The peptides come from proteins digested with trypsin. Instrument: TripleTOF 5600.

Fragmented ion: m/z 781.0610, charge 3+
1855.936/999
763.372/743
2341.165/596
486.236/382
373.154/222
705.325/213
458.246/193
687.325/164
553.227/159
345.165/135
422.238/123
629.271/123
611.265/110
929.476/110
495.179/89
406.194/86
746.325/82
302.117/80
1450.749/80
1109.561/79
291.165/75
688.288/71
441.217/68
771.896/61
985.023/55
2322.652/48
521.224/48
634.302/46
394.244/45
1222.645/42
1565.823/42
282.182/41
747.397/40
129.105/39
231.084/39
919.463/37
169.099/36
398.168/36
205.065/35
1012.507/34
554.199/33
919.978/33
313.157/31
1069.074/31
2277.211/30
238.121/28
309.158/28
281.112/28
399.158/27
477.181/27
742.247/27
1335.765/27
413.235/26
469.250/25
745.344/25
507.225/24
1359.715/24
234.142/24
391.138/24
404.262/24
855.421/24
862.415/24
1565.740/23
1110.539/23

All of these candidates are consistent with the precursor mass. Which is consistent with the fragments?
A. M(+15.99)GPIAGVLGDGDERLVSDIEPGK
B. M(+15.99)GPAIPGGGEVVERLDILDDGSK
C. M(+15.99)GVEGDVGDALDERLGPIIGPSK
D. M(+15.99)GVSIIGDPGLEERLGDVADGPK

M(+15.99)GPAIPGGGEVVERLDILDDGSK, labeled B. b and y ions matched to peaks: 5 for A, 15 for B, 3 for C and 3 for D.

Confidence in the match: 0.99
Fragment matches:
234.142,y_2
291.165,y_3
406.194,y_4
521.224,y_5
634.302,y_6
747.397,y_7
862.415,y_8
1359.715,y_12
1855.936,y_18
985.023,y_19^2
1069.074,y_21^2
205.065,b_2
302.117,b_3
373.154,b_4
486.236,b_5
919.463,y_18-H2O^2
919.978,y_18-NH3^2
309.158,b_4-CH4SO
422.238,b_5-CH4SO
458.246,a_5
2341.165,prec
282.182,int PAI
398.168,int PGGGE